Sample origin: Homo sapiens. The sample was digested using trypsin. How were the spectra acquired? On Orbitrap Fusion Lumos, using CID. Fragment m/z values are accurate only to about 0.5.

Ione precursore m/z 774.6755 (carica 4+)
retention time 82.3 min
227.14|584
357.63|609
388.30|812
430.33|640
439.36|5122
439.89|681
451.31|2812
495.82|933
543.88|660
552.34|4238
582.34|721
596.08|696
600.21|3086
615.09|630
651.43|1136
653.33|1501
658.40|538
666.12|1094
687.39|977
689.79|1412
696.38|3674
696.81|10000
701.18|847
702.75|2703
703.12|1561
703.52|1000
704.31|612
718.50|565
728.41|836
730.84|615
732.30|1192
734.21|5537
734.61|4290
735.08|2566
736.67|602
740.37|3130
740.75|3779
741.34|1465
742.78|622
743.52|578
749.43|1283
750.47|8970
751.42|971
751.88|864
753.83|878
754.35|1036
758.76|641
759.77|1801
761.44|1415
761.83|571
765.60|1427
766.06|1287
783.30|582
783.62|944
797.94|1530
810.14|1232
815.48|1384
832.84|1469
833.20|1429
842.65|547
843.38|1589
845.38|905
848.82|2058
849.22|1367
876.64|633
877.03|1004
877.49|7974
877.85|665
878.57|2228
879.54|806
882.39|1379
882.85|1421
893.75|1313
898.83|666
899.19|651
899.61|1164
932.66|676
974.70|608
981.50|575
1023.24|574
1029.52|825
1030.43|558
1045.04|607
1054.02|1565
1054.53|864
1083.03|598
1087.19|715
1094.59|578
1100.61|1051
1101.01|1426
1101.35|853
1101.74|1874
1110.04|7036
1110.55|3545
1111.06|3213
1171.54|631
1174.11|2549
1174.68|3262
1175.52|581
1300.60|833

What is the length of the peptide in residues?
It contains 23 residues.

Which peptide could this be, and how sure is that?
SALQSINEWAAQTTDGK(tmtpro)LPEVTK(tmtpro), probability 0.99

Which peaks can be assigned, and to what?
451.31 y1, 552.34 y2, 651.43 y3, 877.49 y5, 439.36 y5^2, 495.82 y6^2, 797.94 y9^2, 899.19 y11^2, 600.21 b6, 843.38 b8, 1029.52 b9, 1100.61 b10, 1171.54 b11, 1054.02 b17^2, 1110.04 b18^2, 582.34 b6-H2O, 696.38 b7-H2O, 1101.01 b18-H2O^2, 1030.43 b9 iso1

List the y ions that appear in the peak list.
y1, y2, y3, y5, y6, y9 and y11.

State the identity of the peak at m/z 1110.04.
m/z 1110.04 = b18^2; the first 18 residues (SALQSINEWAAQTTDGKL), charge 2+.

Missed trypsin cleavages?
Uncut after K17; total 1.

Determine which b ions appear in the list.
b6, b8, b9, b10, b11, b17 and b18.